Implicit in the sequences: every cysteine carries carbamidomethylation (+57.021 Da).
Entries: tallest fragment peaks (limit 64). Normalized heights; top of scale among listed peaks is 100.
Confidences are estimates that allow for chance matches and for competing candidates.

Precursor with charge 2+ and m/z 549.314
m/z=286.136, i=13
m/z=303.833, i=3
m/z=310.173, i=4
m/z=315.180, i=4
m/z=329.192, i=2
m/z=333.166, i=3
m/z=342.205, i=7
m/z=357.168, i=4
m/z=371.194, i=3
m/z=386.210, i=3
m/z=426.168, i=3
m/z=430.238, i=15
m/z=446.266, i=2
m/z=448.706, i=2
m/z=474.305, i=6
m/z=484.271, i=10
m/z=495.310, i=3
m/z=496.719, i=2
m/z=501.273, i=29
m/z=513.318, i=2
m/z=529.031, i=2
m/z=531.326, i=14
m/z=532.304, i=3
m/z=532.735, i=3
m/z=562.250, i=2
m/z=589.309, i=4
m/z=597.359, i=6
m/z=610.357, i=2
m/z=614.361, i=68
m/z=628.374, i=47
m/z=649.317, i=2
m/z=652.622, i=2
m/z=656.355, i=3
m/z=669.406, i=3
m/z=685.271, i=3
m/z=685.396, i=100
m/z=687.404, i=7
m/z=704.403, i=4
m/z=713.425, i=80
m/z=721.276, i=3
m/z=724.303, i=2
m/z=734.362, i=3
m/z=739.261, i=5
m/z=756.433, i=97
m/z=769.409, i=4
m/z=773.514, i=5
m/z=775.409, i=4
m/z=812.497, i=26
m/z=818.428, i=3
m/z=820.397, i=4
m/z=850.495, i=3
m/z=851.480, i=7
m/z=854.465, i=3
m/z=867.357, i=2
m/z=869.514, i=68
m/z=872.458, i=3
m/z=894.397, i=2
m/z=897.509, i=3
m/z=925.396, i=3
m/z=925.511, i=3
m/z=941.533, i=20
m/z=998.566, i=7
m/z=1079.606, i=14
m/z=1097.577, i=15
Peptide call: GVEVVIATPGR, probability 0.98
Formula: C48H84N14O15 | Share of listed intensity explained: 34% | Protein match: RNA helicase (PDIGIT_LOCUS13433, A0A9W4UTW0) | Position in protein: 250-260 | Species: Periconia digitata | Measured neutral mass: 1096.613 Da
Fragment ions: [(286.136, "b3"), (329.192, "y3"), (430.238, "y4"), (484.271, "b5"), (501.273, "y5"), (597.359, "b6"), (614.361, "y6"), (713.425, "y7"), (812.497, "y8"), (941.533, "y9")]

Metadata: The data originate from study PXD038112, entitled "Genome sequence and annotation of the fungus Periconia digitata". This one is from Periconia digitata. Proteins were proteolysed with trypsin. The peptides were measured on timsTOF Pro.